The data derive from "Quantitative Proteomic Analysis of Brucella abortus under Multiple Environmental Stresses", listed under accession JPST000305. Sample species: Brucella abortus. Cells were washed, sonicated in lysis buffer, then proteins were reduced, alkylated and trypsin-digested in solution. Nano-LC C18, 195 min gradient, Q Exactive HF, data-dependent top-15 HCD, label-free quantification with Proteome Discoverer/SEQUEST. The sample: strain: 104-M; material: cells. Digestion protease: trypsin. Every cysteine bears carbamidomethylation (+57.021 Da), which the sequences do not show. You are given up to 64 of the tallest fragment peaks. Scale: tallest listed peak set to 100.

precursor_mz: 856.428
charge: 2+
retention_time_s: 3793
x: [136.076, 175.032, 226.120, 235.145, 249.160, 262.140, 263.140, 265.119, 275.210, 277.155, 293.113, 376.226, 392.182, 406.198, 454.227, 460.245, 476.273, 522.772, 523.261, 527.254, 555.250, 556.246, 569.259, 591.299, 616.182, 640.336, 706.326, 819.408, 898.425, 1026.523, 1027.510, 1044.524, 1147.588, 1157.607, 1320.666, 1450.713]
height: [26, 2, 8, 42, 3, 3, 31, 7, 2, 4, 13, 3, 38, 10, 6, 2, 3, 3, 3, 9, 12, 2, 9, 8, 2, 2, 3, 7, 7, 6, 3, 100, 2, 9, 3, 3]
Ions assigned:
imm(Y) 136.076
internal PQ 226.120
a2 235.145
internal YI-CO 249.160
y2 262.140
b2 263.140
internal EY-CO 265.119
internal YI 277.155
internal EY 293.113
b3 392.182
internal EYI 406.198
internal PQLD 454.227
y4 476.273
a4 527.254
b4 555.250
internal PQLDD 569.259
y5 591.299
y6 706.326
y7 819.408
y9 1044.524
y10 1157.607
y11 1320.666
b12 1450.713
Sequence: YVEYIPQLDDLTDK (confidence 0.99)
Modifications: none
Calculated monoisotopic mass: 1710.8352 Da
Intensity explained: 90%
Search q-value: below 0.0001
Protein match: Mandelate racemase/muconate lactonizing enzyme family protein (BruAb1_0234, Q57FE3)
Measured neutral mass: 1710.841 Da
Order not fixed by the main ion series: Y1-V2, P6-Q7, L11-T12, D13-K14